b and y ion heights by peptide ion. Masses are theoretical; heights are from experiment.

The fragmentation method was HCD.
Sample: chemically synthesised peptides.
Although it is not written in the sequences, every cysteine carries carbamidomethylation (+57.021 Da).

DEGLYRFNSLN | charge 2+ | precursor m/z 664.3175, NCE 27
133.061	100	y1+
245.077	38	b2+
246.145	20	y2+
302.098	64	b3+
333.177	6	y3+
415.182	13	b4+
447.220	2	y4+
498.233	3	b8++
541.749	23	b9++
578.246	2	b5+
594.288	2	y5+
598.291	3	b10++
734.347	14	b6+
750.389	14	y6+
881.415	7	b7+
913.453	40	y7+
995.458	19	b8+
1026.537	4	y8+
1082.490	44	b9+
1083.558	37	y9+
1195.574	37	b10+

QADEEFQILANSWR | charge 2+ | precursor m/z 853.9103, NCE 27
175.119	11	y1+
200.103	15	b2+
315.130	7	b3+
361.198	10	y2+
444.173	7	b4+
448.230	21	y3+
562.273	40	y4+
573.215	14	b5+
633.310	76	y5+
720.284	10	b6+
746.394	100	y6+
848.342	11	b7+
859.478	54	y7+
961.426	12	b8+
987.537	51	y8+
1074.510	5	b9+
1134.605	51	y9+
1145.547	2	b10+
1259.590	1	b11+
1263.648	20	y10+
1392.691	11	y11+
1507.718	21	y12+
1578.755	3	y13+

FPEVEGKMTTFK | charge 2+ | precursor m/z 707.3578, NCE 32
147.113	18	y1+
245.128	27	b2+
294.181	15	y2+
374.171	29	b3+
395.229	6	y3+
471.242	2	y8++
473.239	7	b4+
496.277	8	y4+
520.776	8	y9++
560.771	2	b10++
585.297	9	y10++
602.282	5	b5+
627.317	14	y5+
633.824	100	y11++
659.304	2	b6+
755.412	6	y6+
787.398	3	b7+
812.433	36	y7+
918.439	2	b8+
941.476	42	y8+
1019.487	2	b9+
1040.544	39	y9+
1120.534	4	b10+
1169.587	38	y10+
1266.640	6	y11+

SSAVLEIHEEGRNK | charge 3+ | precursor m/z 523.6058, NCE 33
131.081	4	y2++
147.113	2	y1+
175.071	25	b2+
246.108	18	b3+
261.156	2	y2+
345.177	5	b4+
435.215	29	y7++
474.278	9	y4+
491.757	29	y8++
556.278	28	y9++
603.321	14	y5+
612.820	100	y10++
662.354	55	y11++
697.873	67	y12++
732.363	29	y6+
741.389	9	y13++
869.422	30	y7+
982.506	10	y8+
1111.549	6	y9+
1224.633	3	y10+

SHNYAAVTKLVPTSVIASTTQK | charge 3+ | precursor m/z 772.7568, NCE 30
147.113	6	y1+
225.098	50	b2+
339.141	15	b3+
376.219	2	y3+
486.749	4	b9++
502.204	9	b4+
543.291	33	b10++
564.299	11	y5+
566.814	16	y11++
573.242	12	b5+
592.825	23	b11++
635.336	16	y6+
644.279	16	b6+
743.347	27	b7+
748.420	21	y7+
844.395	15	b8+
847.488	6	y8+
908.033	2	y18++
934.520	13	y9+
972.490	7	b9+
1035.568	9	y10+
1046.586	13	y20++
1085.574	8	b10+
1132.621	100	y11+
1184.642	10	b11+
1231.689	14	y12+
1344.773	6	y13+

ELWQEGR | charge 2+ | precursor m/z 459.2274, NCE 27
175.119	28	y1+
232.140	37	y2+
243.134	17	b2+
338.164	36	y5++
361.183	51	y3+
489.242	80	y4+
675.321	100	y5+
788.405	9	y6+

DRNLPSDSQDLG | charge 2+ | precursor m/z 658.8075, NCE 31
189.123	17	y2+
272.135	3	b2+
304.150	3	y3+
386.178	10	b3+
399.691	7	b7++
432.209	3	y4+
443.207	8	b8++
499.262	100	b4+
507.236	3	b9++
564.749	17	b10++
596.315	5	b5+
621.291	3	b11++
683.347	14	b6+
798.374	31	b7+
818.353	12	y8+
885.406	14	b8+
1013.465	16	b9+
1128.492	73	b10+

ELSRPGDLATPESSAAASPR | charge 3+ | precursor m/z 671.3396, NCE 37
175.119	12	y1+
243.134	6	b2+
272.172	17	y2+
359.204	14	y3+
378.188	2	b7++
430.241	26	y4+
434.730	6	b8++
470.248	4	b9++
486.267	13	b4+
486.741	21	y10++
501.278	52	y5+
520.772	2	b10++
572.315	33	y6+
640.341	2	b6+
659.347	42	y7+
746.379	97	y8+
755.368	69	b7+
756.370	23	b15++
868.452	27	b8+
875.422	42	y9+
885.442	4	y18++
939.489	39	b9+
972.474	100	y10+
1040.537	34	b10+
1073.522	7	y11+
1266.632	3	b12+

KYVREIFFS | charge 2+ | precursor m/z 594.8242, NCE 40
106.050	48	y1+
253.118	100	y2+
292.166	8	b2+
338.692	44	b5++
391.234	8	b3+
395.235	42	b6++
468.769	19	b7++
547.335	31	b4+
642.313	6	y5+
676.378	79	b5+
789.462	73	b6+
798.414	15	y6+
897.483	50	y7+
936.530	87	b7+
1060.546	60	y8+
1083.599	6	b8+

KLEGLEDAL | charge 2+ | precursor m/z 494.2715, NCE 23
132.102	54	y1+
203.139	12	y2+
242.186	3	b2+
318.166	4	y3+
335.692	3	b6++
371.229	9	b3+
393.206	11	b7++
428.250	2	b4+
428.724	10	b8++
447.209	5	y4+
541.334	19	b5+
617.314	1	y6+
670.377	14	b6+
746.357	3	y7+
785.404	58	b7+
856.441	100	b8+

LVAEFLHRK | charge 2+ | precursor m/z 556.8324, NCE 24
147.113	9	y1+
213.160	41	b2+
284.197	13	b3+
303.214	13	y2+
350.716	2	y5++
413.239	12	b4+
415.238	9	y6++
440.273	24	y3+
450.756	100	y7++
483.780	20	b8++
500.290	31	y8++
553.357	21	y4+
560.308	8	b5+
673.392	4	b6+
700.425	31	y5+
810.451	7	b7+
829.468	18	y6+
900.505	77	y7+
966.552	6	b8+
999.573	2	y8+

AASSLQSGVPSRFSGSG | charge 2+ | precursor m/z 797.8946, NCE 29
143.081	6	b2+
163.071	1	y2+
230.114	4	b3+
317.146	5	b4+
397.693	1	y8++
430.230	8	b5+
454.193	1	y5+
558.288	4	b6+
583.283	1	y12++
610.294	3	y6+
645.320	2	b7+
697.326	2	y7+
702.342	3	b8+
794.379	100	y8+
801.410	6	b9+
893.448	7	y9+
950.469	25	y10+
1037.501	43	y11+
1165.560	28	y12+
1278.644	5	y13+
1365.676	3	y14+
1452.708	2	y15+